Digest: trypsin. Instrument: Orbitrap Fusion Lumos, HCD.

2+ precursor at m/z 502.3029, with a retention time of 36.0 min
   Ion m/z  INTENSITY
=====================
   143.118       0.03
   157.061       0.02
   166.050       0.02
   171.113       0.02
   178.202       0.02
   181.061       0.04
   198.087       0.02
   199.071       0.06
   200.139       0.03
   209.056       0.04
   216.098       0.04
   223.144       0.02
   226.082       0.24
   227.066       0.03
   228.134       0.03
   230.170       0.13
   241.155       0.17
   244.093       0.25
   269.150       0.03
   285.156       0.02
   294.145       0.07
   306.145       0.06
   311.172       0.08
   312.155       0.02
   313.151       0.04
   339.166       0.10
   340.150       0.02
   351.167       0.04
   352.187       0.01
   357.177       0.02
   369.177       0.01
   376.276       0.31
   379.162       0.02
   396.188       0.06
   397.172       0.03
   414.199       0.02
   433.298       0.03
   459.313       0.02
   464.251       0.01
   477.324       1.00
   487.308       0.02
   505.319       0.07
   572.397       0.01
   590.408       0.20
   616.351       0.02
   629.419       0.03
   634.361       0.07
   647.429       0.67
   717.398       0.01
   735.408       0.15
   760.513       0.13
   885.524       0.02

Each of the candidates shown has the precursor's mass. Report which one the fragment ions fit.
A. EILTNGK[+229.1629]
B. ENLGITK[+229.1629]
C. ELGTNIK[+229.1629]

B

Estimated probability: 99%
Fragment ions: {"143.12": "int. LG-CO", "171.11": "int. LG", "200.14": "int. NL-CO", "216.10": "a2", "226.08": "b2-H2O", "227.07": "b2-NH3", "228.13": "int. NL", "230.17": "intact tag", "244.09": "b2", "285.16": "int. NLG", "339.17": "b3-H2O", "340.15": "b3-NH3", "357.18": "b3", "376.28": "y1", "396.19": "b4-H2O", "397.17": "b4-NH3", "414.20": "b4", "459.31": "y2-H2O", "477.32": "y2", "572.40": "y3-H2O", "590.41": "y3", "629.42": "y4-H2O", "647.43": "y4", "760.51": "y5"}